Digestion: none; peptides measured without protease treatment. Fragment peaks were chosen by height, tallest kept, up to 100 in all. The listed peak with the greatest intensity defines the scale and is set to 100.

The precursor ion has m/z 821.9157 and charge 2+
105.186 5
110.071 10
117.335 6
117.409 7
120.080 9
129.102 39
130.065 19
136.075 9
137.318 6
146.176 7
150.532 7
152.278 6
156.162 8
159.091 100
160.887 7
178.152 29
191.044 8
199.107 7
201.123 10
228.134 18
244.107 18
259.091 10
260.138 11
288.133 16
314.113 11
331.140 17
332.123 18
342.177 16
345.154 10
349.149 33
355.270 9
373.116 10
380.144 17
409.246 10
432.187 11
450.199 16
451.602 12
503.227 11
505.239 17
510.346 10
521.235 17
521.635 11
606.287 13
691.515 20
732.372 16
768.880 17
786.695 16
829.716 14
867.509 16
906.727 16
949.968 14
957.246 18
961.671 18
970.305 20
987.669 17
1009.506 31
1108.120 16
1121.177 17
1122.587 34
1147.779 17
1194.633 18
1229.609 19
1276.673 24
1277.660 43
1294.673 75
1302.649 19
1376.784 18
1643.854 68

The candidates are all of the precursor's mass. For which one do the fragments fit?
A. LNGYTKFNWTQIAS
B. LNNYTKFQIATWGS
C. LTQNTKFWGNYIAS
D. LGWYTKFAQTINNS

The answer is B. b and y ions that find a matching peak: 1 for A, 10 for B, 0 for C and 0 for D.

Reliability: near certain, 99%
Assigned peaks: 120.080 imm(F), 136.075 imm(Y), 159.091 imm(W), 228.134 b2, 244.107 internal-WG, 260.138 internal-TW-CO, 288.133 internal-TW, 331.140 y3-H2O, 342.177 b3, 345.154 internal-TWG, 349.149 y3, 432.187 y4-H2O, 450.199 y4, 503.227 y5-H2O, 505.239 b4, 521.235 y5, 606.287 b5, 732.372 b12-NH3(2+), 1009.506 b8, 1122.587 b9, 1276.673 b11-H2O, 1277.660 b11-NH3, 1294.673 b11